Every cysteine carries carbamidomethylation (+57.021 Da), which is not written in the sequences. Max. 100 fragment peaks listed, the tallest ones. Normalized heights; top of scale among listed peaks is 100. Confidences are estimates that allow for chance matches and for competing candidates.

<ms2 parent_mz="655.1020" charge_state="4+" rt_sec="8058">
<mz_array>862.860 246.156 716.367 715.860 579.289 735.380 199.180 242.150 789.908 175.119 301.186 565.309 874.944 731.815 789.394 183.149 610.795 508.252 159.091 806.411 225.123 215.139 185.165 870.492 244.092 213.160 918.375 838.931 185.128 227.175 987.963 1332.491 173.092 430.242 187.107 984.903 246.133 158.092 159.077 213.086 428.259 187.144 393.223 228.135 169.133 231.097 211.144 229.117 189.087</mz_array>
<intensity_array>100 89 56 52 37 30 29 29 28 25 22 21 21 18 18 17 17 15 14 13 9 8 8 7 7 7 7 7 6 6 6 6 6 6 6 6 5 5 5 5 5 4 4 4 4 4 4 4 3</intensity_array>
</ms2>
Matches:
* IISTLVQDAVFPITEMSWRPGTR | fairly high, 90%
Modified residues: none
Formula: C118H189N31O34S
Intensity explained: 30%
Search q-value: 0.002
Protein match: DUF2948 domain-containing protein (SPOA0138, Q5LL89)
Protein positions: 26-48
Species: Ruegeria pomeroyi
Measured neutral mass: 2616.379 Da
Residues the ladder does not order: S3-D8, P12-I13, T14-R19, P20-T22
Explained peaks: 175.119 = y1, 430.242 = y4, 610.795 = y10 2+, 715.860 = y12 2+, 789.394 = y13 2+, 838.931 = y14 2+, 227.175 = b2, 870.492 = b8, 158.092 = y1-NH3, 199.180 = a2, 159.091 = Imm-W, 716.367 = y12 2+ 13C

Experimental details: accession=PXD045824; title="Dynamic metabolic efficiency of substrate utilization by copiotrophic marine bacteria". The study covers Alteromonas macleodii and Ruegeria pomeroyi DSS-3. Sample details: strain: DSS-3; material: cells; medium: acetate. Proteolytic enzyme: trypsin. Acquired on Orbitrap Fusion.